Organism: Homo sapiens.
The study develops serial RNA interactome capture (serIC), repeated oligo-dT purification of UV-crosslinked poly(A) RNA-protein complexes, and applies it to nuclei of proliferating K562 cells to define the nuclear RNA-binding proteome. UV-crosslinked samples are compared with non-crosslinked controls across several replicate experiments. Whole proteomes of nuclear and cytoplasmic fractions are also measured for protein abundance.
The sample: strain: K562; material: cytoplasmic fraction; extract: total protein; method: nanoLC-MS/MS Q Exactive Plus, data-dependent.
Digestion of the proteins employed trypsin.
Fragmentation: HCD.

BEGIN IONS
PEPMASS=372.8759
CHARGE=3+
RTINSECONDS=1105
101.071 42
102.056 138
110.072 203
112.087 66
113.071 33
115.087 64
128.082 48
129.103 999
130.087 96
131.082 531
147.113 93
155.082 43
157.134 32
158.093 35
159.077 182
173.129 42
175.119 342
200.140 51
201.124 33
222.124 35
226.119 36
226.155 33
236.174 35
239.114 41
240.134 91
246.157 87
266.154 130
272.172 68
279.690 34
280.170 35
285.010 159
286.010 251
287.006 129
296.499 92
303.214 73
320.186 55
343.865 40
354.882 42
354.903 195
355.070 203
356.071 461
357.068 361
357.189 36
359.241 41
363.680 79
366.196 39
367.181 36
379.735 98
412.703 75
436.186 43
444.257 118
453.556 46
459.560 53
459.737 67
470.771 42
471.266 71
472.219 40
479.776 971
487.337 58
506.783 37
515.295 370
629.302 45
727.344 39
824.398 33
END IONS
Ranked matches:
- SAAERDKALR, 99%
Elemental formula: C45H81N17O16
Theoretical neutral mass: 1115.6047 Da
Mass error: +1.0 ppm
Measured neutral mass: 1115.606 Da
Assigned peaks: {"immonium E": 102.06, "immonium R-NH3": 112.09, "a2": 131.08, "y1-NH3": 158.09, "b2": 159.08, "y1": 175.12, "y8(3+)": 320.19, "y9(3+)": 343.87, "AER internal": 357.19, "y3": 359.24, "y6(2+)": 379.74, "y7(2+)": 444.26, "y8-H2O(2+)": 470.77, "y8-NH3(2+)": 471.27, "AERD internal": 472.22, "y8(2+)": 479.78, "y4": 487.34, "y9-NH3(2+)": 506.78, "y9(2+)": 515.30}